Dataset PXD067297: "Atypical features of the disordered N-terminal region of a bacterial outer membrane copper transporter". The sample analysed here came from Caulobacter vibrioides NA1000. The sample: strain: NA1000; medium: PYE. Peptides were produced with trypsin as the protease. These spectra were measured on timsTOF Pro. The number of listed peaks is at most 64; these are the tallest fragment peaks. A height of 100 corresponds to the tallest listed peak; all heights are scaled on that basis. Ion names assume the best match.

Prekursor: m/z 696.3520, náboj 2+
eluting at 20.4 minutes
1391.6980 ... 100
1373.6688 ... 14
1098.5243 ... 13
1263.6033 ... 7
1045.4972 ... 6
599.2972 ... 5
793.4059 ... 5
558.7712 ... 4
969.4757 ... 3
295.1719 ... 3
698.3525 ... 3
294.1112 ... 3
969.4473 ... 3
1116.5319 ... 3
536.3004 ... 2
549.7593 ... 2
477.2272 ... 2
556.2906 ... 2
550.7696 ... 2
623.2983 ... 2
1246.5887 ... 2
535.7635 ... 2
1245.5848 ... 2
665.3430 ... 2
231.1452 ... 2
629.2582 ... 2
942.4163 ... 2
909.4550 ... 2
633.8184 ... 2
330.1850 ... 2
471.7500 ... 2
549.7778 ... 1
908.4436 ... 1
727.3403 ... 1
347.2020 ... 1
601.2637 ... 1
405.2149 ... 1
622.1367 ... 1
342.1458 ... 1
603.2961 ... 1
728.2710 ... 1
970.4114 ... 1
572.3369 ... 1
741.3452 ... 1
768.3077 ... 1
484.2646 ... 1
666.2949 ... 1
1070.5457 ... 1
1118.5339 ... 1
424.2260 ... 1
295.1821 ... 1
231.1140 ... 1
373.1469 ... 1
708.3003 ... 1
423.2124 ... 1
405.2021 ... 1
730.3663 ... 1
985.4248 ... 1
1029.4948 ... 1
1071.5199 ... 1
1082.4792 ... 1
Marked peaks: y4 = 536.3004, y5 = 665.3430, y6 = 793.4059, y7 = 908.4436, y8 = 1045.4972, y9 = 1116.5319, y9^2 = 558.7712, y10 = 1263.6033, b3 = 347.2020, b4 = 484.2646, b5 = 599.2972, b6 = 727.3403, b8 = 969.4757, b9 = 1098.5243, b9^2 = 549.7593, b10 = 1245.5848, b10^2 = 623.2983, y3-H2O = 405.2149, y10-NH3 = 1246.5887, b3-NH3 = 330.1850, prec = 1391.6980, y7 M+1 = 909.4550
Hits:
#1 KFAHDQELEFK (prob. 0.99)
PTMs: none
Formula: C64H94N16O19
Explained intensity: 70%
Cleavages seen: 10 of 10
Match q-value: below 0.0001
From protein: DUF1476 domain-containing protein (CCNA_02575, A0A0H3CAW0)
Neutral mass: 1390.689 Da
Order not fixed by the main ion series: none